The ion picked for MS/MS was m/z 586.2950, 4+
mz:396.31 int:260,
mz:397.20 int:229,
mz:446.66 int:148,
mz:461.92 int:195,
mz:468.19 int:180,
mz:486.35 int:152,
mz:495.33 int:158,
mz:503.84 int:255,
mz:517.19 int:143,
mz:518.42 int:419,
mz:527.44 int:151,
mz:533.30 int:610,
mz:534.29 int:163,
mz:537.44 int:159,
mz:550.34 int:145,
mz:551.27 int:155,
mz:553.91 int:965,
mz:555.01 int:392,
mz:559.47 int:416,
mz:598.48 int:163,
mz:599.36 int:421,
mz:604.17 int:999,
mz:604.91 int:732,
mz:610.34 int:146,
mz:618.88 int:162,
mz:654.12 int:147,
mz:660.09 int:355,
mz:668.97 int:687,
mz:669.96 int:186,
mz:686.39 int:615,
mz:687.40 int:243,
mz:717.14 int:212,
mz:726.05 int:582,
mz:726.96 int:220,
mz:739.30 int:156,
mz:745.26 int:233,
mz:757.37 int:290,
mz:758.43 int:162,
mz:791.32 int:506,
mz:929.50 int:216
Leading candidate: LNHPAPDFNETALMPNGTFKK (prob. 99%)
Mods: none; Molecular formula: C105H160N28O31S; Calculated mass: 2341.1525 Da; Error: -0.7 ppm; Cleavages seen: 6 of 20; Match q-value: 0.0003; Order not fixed by the main ion series: L1-D7, E10-T11, L13-M14, P15-K21
Assigned peaks: 604.17 -> y11(2+) or y16(3+) | 553.91 -> y10(2+) | 668.97 -> y12(2+) | 533.30 -> b5 or y14(3+) | 726.05 -> y13(2+) | 791.32 -> y7 | 518.42 -> y9(2+) | 396.31 -> y7(2+) | 503.84 -> b9(2+) | 745.26 -> b7 | 461.92 -> y8(2+) or b4 | 618.88 -> b11(2+) | 654.12 -> b12(2+) or y18-18(3+)

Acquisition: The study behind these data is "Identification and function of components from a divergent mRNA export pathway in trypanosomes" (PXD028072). Sample source (organism): Trypanosoma cruzi Dm28c. Experimental condition: strain: Dm28c; treatment: pull-down bait TcSub2. Enzyme: trypsin. Mass spectrometer used: LTQ Orbitrap XL ETD. Low-resolution MS/MS; allow 0.5 m/z on fragment masses.